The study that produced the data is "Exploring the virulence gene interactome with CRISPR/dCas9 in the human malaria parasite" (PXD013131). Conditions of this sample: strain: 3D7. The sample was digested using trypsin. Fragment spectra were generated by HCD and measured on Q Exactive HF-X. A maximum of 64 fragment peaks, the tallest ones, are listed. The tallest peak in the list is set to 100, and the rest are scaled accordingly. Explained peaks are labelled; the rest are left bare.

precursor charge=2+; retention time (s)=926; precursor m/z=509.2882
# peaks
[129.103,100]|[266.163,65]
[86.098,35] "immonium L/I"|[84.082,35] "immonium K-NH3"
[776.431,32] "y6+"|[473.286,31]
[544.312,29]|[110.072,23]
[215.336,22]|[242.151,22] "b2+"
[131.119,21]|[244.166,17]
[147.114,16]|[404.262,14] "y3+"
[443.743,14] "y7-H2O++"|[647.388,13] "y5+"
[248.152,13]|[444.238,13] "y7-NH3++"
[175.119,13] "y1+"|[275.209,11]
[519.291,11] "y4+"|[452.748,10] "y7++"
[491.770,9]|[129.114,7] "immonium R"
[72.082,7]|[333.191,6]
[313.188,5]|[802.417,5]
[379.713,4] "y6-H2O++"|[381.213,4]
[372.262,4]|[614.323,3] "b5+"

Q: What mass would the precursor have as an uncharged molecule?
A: 1016.562 Da, obtained as 2 × (m/z − 1.00728).

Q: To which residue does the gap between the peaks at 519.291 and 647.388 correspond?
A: They sit 128.097 apart, and that matches lysine (K) (residue mass 128.095).

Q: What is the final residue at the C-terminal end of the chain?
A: It is arginine (R).

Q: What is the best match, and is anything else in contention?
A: LQEKDKTR, probability 99%